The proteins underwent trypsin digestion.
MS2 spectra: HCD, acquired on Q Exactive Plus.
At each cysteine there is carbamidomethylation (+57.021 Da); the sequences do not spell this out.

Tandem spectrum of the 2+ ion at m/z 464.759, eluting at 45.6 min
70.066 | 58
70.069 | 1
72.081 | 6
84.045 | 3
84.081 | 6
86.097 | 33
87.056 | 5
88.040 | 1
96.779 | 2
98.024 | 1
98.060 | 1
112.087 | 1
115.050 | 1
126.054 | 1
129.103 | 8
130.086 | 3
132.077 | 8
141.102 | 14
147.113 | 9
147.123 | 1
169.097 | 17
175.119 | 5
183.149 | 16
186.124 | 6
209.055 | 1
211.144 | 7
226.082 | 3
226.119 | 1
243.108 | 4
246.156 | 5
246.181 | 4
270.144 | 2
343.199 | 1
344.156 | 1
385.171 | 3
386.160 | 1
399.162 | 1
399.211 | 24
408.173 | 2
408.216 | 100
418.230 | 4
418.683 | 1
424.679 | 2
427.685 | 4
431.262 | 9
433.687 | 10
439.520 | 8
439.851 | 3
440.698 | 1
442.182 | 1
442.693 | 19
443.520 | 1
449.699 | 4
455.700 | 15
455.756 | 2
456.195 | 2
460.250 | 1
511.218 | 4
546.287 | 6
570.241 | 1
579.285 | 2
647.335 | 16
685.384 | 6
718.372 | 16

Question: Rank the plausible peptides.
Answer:
1) LPATDGQVK [0.99]

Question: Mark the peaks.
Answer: 408.216 [y8++]; 70.066 [immonium P]; 86.097 [immonium L/I]; 399.211 [y8-H2O++]; 169.097 [internal-PA]; 647.335 [y6]; 183.149 [a2]; 718.372 [y7]; 141.102 [internal-PA-CO]; 147.113 [y1]; 431.262 [y4]; 129.103 [y1-H2O]; 211.144 [b2]; 546.287 [y5]; 84.081 [immonium K-NH3]; 72.081 [immonium V]; 246.181 [y2]; 130.086 [y1-NH3]; 84.045 [immonium Q-NH3]; 385.171 [internal-PATD]; 270.144 [internal-PAT]; 455.756 [precursor-H2O++]; 88.040 [immonium D]

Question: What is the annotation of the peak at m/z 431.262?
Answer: m/z 431.262 is due to y4, that is, the last 4 residues (GQVK), charge 1+.

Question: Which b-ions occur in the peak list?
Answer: b2.

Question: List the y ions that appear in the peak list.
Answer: y1, y2, y4, y5, y6, y7 and y8.

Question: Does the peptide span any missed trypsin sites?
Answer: Count: 0.